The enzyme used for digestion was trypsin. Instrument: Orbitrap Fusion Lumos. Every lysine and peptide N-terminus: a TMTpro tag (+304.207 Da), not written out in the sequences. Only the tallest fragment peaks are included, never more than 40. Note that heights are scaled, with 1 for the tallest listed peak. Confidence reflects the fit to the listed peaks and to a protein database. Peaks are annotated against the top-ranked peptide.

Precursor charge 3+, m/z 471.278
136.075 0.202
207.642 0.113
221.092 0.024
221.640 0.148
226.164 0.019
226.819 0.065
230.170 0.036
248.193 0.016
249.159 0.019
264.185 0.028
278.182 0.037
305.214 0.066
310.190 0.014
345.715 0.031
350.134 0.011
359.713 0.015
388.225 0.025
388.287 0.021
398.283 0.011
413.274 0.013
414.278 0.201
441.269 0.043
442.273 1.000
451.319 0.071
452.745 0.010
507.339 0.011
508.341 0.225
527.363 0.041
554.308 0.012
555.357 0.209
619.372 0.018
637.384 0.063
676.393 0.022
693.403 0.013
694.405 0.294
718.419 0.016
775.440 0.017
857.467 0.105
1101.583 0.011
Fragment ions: 442.273 = b1, 694.405 = y4, 508.341 = y2, 555.357 = b2, 136.075 = immonium Y, 414.278 = a1, 221.640 = b1^2, 857.467 = y5, 451.319 = y1, 305.214 = whole tag, 637.384 = y3, 527.363 = a2, 278.182 = b2^2, 388.225 = b4^2, 221.092 = internal YG, 676.393 = y4-H2O, 226.164 = y1^2, 619.372 = y3-H2O, 775.440 = b4, 718.419 = b3, 359.713 = b3^2, 310.190 = y3-H2O^2, 350.134 = internal YGE, 452.745 = b5^2
Possible peptides:
  HIYGEGK [secure]
Monoisotopic mass: 1410.8116 Da
Explained intensity: 87%
Observed mass: 1410.812 Da
Stretches of unproven order: none